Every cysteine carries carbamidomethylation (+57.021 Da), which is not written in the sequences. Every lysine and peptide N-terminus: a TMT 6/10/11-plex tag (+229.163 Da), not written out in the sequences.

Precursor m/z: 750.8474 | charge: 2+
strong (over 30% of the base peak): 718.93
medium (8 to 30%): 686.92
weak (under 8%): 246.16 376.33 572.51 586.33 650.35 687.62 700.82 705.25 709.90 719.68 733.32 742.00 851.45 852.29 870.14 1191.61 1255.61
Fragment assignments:
* 246.16 = y(2)
* 851.45 = y(7)
* 650.35 = b(4)
* 1255.61 = b(9)
* 742.00 = precursor-H2O²⁺
* 852.29 = y(7) 13C
Ranked matches:
1) M[Oxidation]SADM[Oxidation]SEIEAR | possible
Precursor neutral mass: 1499.680 Da

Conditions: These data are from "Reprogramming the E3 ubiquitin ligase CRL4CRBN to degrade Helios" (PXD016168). Sample origin: Homo sapiens. The sample: run type: fraction series; strain: Jurkat; material: cells; health: T-cell acute lymphoblastic leukemia cell line; time: 4 hours; tmt channels: vehicle (DMSO) x3, ALV1 1 µM, ALV2 1 µM; fraction: 20. Protein digestion was performed with trypsin. MS/MS on Orbitrap Fusion Lumos, fragmentation by CID. Fragment m/z values are accurate only to about 0.5.